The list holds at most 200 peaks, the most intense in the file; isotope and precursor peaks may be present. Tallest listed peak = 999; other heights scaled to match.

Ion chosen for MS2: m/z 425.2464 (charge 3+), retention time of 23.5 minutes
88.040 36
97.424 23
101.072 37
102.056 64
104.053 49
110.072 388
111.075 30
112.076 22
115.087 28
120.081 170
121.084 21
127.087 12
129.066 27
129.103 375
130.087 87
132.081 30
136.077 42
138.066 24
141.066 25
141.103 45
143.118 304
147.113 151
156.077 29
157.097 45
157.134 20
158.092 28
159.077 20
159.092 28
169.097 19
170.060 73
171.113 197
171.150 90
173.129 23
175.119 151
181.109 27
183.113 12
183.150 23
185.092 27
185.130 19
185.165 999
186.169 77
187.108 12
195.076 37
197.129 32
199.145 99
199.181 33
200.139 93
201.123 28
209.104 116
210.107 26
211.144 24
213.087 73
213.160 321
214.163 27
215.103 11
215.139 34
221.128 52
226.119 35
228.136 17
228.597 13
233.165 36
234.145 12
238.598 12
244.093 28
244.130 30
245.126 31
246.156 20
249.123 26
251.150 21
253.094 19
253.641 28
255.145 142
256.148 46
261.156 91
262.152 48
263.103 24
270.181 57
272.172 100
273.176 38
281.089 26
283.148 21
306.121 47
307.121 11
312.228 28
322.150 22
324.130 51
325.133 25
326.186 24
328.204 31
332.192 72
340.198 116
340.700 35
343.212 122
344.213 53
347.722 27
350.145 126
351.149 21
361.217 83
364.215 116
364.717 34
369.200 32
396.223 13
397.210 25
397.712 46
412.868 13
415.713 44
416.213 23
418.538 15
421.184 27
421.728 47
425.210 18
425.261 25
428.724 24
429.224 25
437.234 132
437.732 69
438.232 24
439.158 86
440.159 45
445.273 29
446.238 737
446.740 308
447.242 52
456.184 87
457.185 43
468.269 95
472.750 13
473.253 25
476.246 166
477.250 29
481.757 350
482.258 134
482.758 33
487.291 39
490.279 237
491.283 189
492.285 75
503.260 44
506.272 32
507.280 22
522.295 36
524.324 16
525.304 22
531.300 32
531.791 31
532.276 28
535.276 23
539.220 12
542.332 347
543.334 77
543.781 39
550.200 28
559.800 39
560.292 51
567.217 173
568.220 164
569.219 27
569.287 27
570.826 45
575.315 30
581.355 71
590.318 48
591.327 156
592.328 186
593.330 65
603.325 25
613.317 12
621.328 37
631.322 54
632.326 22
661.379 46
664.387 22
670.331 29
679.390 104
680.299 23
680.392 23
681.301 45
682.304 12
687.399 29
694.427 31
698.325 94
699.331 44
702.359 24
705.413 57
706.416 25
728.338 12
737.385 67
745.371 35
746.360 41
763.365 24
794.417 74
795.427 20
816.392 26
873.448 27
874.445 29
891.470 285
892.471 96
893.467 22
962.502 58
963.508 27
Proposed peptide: LVVAPDHPLANK (prob. 99%)
Chemical formula: C58H96N16O16
Intensity explained: 53%
Backbone bonds with an ion: 10 of 11
Organism: Photorhabdus laumondii
Stretches of unproven order: L1-V2
Peaks accounted for: 147.113 is y1 | 261.156 is y2 | 332.192 is y3 | 445.273 is y4 | 542.332 is y5 | 679.390 is y6 | 340.198 is y6(2+) | 794.417 is y7 | 397.712 is y7(2+) | 891.470 is y8 | 446.238 is y8(2+) | 962.502 is y9 | 481.757 is y9(2+) | 213.160 is b2 | 312.228 is b3 | 129.103 is y1-18 | 130.087 is y1-17 | 244.130 is y2-17 | 525.304 is y5-17 | 874.445 is y8-17 | 437.234 is y8-18(2+) | 472.750 is y9-18(2+) | 185.165 is a2 | 141.103 is AP-28 internal | 143.118 is VA-28 internal | 157.134 is LA-28 internal | 169.097 is AP internal | 171.113 is VA internal | 171.150 is VV-28 internal | 183.150 is PL-28 internal | 185.092 is PD-28 internal | 185.130 is LA internal | 199.145 is VV internal | 211.144 is PL internal | 213.087 is PD internal | 253.094 is DH internal | 270.181 is VVA internal | 350.145 is PDH internal | 396.223 is PLAN internal | 421.184 is APDH internal | 560.292 is PDHPL internal | 631.322 is PDHPLA internal | 88.040 is D immonium | 110.072 is H immonium | 111.075 is H immonium 13C | 186.169 is a2 13C | 214.163 is b2 13C | 340.700 is y6(2+) 13C | 351.149 is PDH internal 13C | 437.732 is y8-18(2+) 13C | 438.232 is y8-18(2+) 13C2 | 446.740 is y8(2+) 13C | 447.242 is y8(2+) 13C2 | 482.258 is y9(2+) 13C | 482.758 is y9(2+) 13C2 | 543.334 is y5 13C | 632.326 is PDHPLA internal 13C | 680.392 is y6 13C | 795.427 is y7 13C | 892.471 is y8 13C | 893.467 is y8 13C2 | 963.508 is y9 13C
Another precursor seems to contribute: HADNQLTFAPR (3+, m/z 423.88): 175.119 is y1 | 209.104 is b2 | 272.172 is y2 | 324.130 is b3 | 343.212 is y3 | 490.279 is y4 | 591.327 is y5

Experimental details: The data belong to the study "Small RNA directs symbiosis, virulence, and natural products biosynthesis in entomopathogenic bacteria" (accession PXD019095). The sample analysed here came from Photorhabdus laumondii. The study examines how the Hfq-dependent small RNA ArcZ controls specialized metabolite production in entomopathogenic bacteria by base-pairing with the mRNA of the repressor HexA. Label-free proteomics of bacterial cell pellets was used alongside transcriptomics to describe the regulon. The proteins underwent trypsin digestion. Data were collected on Q Exactive.